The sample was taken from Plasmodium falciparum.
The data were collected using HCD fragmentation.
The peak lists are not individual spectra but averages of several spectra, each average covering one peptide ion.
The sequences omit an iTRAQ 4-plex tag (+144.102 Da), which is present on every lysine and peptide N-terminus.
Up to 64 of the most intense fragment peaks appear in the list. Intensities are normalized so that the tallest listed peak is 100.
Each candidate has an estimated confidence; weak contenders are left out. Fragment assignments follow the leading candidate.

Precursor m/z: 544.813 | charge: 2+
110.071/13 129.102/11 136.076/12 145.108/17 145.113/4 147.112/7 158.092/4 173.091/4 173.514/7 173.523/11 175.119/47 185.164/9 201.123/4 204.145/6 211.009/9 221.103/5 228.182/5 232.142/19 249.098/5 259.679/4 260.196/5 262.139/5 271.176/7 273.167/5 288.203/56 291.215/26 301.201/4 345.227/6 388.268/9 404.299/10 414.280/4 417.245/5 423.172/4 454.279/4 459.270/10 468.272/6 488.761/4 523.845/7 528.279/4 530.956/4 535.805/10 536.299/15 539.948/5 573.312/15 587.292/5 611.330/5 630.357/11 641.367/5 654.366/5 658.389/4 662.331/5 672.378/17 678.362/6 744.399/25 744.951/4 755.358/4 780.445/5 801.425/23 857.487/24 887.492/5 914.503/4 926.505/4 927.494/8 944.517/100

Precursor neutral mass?
Take the m/z, subtract 1.00728, multiply what remains by 2, and you get 1087.611 Da.

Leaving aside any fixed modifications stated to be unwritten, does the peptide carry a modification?
No, none.

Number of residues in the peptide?
The peptide has 8 residues.

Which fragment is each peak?
- y1+, 175.119
- y2+, 288.203
- y3+, 417.245
- y5+, 630.357
- y6+, 744.399
- y7+, 857.487
- b1+, 232.142
- b2+, 345.227
- b3+, 459.270
- b4+, 573.312
- b5+, 672.378
- b6+, 801.425
- b7+, 914.503
- y1-NH3+, 158.092
- y2-NH3+, 271.176
- b5-H2O+, 654.366
- a1+, 204.145
- precursor-H2O++, 535.805
- precursor-NH3++, 536.299
- tag ion, 145.108

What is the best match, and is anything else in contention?
  SINNVELR	99%